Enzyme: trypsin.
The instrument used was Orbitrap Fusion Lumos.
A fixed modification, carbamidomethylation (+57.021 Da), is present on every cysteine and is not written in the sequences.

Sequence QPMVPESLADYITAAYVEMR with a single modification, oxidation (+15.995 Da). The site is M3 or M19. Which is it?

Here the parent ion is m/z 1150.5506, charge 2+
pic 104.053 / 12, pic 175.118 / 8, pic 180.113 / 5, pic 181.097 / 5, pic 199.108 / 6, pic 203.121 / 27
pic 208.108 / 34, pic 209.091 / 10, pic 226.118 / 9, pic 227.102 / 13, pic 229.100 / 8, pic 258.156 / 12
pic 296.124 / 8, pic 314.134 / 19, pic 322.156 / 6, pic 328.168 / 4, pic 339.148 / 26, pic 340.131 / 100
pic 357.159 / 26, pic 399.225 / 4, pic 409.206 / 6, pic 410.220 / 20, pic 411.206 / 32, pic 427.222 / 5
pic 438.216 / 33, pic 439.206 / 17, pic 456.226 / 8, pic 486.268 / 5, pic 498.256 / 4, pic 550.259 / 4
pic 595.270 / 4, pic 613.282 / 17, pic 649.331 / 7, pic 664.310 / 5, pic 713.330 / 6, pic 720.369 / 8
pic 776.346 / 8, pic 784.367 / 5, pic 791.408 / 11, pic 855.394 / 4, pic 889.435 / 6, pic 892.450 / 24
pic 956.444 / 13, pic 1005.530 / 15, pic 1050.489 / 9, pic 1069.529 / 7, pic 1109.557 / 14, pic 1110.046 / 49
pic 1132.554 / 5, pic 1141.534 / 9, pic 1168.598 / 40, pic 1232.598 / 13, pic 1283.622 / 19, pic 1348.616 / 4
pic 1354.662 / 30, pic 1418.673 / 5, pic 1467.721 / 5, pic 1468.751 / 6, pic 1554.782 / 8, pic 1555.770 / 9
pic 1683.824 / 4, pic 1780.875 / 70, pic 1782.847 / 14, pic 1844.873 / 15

Modified at M19: QPMVPESLADYITAAYVEM[Oxidation]R. ion(s): b3 at 357.159, y8 at 956.444 and y16 at 1844.873 | fits: M19 | does not fit: M3.

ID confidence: 99%
What each peak is:
104.053	imm M
175.118	y1
199.108	int(PE-CO)
208.108	b2-H2O
209.091	b2-NH3
226.118	b2
227.102	int(PE)
229.100	int(PM)
258.156	y2-CH4SO
296.124	int(PES-H2O)
314.134	int(PES)
322.156	y2
328.168	int(PMV)
339.148	b3-H2O
340.131	b3-NH3
357.159	b3
438.216	b4-H2O
439.206	b4-NH3
456.226	b4
486.268	y4-CH4SO
498.256	int(PESLA)
550.259	y4
613.282	int(PESLAD)
649.331	y5-CH4SO
664.310	b6-H2O
713.330	y5
720.369	y6-CH4SO
784.367	y6
791.408	y7-CH4SO
855.394	y7
892.450	y8-CH4SO
956.444	y8
1005.530	y9-CH4SO
1050.489	b10-H2O
1069.529	y9
1141.534	precursor-H2O^2
1168.598	y10-CH4SO
1232.598	y10
1283.622	y11-CH4SO
1354.662	y12-CH4SO
1418.673	y12
1554.782	y14-CH4SO
1683.824	y15-CH4SO
1780.875	y16-CH4SO
1844.873	y16